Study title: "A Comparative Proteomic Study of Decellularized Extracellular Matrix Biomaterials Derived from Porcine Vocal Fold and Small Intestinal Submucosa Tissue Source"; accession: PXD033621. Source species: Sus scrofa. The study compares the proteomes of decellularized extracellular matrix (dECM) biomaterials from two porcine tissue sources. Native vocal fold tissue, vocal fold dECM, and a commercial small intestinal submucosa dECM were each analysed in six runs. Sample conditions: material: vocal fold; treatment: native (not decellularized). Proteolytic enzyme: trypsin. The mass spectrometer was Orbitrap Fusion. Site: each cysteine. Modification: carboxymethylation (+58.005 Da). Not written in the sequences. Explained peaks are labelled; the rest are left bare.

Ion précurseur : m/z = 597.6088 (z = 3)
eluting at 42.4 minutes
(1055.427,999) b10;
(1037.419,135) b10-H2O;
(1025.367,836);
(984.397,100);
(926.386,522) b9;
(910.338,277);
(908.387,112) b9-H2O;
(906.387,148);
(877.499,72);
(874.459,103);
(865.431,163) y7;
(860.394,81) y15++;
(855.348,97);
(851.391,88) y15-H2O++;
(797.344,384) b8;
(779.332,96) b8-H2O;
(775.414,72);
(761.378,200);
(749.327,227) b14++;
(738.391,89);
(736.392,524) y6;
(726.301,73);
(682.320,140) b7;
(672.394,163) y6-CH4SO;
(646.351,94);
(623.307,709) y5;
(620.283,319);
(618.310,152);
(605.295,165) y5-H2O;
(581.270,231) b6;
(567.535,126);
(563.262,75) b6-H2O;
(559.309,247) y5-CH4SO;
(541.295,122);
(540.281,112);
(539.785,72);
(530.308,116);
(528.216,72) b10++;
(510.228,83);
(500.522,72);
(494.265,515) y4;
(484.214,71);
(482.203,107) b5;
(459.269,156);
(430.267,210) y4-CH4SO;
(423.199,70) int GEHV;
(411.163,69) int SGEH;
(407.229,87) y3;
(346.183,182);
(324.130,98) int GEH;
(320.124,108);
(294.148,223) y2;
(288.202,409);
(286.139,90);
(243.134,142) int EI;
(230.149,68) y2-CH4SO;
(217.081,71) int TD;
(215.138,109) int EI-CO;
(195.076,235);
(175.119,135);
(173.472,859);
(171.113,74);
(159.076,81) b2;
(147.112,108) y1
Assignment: ASGEHVTDEEIESIM(+15.99)K
Probability correct: 50%
Also possible: ASGEHVTDEELESLM(+15.99)K (50%)
The sequence fits with Ile and with Leu.
Measured neutral mass: 1789.805 Da
Probably co-isolated: GIDCECLGGGR, charge 2, m/z 598.24; its peaks: 171.11 (b2); 175.12 (y1); 286.14 (b3); 346.18 (y4); 459.27 (y5); 620.28 (y6); 910.34 (y8); 1025.37 (y9)